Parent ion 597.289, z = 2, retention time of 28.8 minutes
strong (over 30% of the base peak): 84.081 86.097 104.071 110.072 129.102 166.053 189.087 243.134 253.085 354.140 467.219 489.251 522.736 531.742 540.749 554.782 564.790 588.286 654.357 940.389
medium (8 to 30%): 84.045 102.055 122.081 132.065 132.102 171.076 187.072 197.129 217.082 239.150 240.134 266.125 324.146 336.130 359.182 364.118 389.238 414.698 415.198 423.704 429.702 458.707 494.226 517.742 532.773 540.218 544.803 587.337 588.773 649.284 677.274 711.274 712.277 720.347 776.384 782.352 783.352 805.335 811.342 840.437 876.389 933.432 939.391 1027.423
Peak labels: 132.102 y1+ +L | 389.238 y3+ +KE | 654.357 y5+ +HQ | 840.437 y6+ +W | 489.251 y7++ +H | 217.082 b2+ +SE | 354.140 b3+ +H | 540.218 b4+ +W | 677.274 b5+ +H | 805.335 b6+ +Q | 933.432 b7+ +K | 467.219 b7++ | 531.742 b8++ +E | 243.134 y2-H2O+ | 336.130 b3-H2O+ | 458.707 b7-NH3++ | 522.736 b8-H2O++ | 189.087 a2+ | 649.284 a5+ | 588.286 precursor-H2O++ | 588.773 precursor-NH3++ | 266.125 int(HQ) | 324.146 int(HW) | 84.045 E-H2O immonium | 84.081 K-NH3 immonium | 86.097 L/I immonium | 102.055 E immonium | 110.072 H immonium
Leading candidate: SEHWHQKEL (almost certain, 99%)
Formula: C53H76N16O16
Theoretical neutral mass: 1192.5625 Da
Intensity explained: 51%
Cleavages seen: 7 of 8
Protein match: Nuclear factor interleukin-3-regulated protein (NFIL3, Q16649)
Residues: 395-403
Species: Homo sapiens
Observed mass: 1192.563 Da

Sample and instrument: The sample was obtained from Homo sapiens. Protease treatment was omitted before the peptides were measured. Fragment spectra were generated by HCD and measured on Q Exactive.